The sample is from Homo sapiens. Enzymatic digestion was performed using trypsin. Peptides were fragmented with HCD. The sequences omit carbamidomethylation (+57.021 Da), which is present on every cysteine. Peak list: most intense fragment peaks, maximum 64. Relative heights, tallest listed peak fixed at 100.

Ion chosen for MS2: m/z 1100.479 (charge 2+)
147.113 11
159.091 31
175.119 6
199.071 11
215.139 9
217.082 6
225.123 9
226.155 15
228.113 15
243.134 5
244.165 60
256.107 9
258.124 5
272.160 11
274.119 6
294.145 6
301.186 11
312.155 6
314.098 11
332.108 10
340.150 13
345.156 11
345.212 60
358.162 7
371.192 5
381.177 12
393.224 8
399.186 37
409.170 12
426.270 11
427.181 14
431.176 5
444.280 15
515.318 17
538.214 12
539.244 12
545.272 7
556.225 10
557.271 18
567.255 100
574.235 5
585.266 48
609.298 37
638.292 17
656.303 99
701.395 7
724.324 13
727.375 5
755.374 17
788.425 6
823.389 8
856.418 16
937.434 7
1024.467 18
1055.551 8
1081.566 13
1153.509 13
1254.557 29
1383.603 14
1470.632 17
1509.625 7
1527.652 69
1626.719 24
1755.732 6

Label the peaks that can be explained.
175.119 → y1
393.224 → y3
609.298 → y5
724.324 → y6
823.389 → y7
937.434 → y8
1024.467 → y9
1153.509 → y10
1254.557 → y11
1383.603 → y12
1470.632 → y13
1527.652 → y14
1626.719 → y15
243.134 → b2
358.162 → b3
574.235 → b5
225.123 → b2-H2O
340.150 → b3-H2O
427.181 → b4-H2O
556.225 → b5-H2O
215.139 → a2
314.098 → int. N(deam)SE-H2O
332.108 → int. N(deam)SE
431.176 → int. N(deam)SEV

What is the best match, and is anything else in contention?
{"ELN(deam)SEVGSETESNVDSEFAR": "very high"}

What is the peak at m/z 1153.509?
The annotation at m/z 1153.509 is y10, which stands for the last 10 residues (ESNVDSEFAR), charge 1+.

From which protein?
Dystrobrevin alpha (DTNA, Q9Y4J8), residues 634 to 653.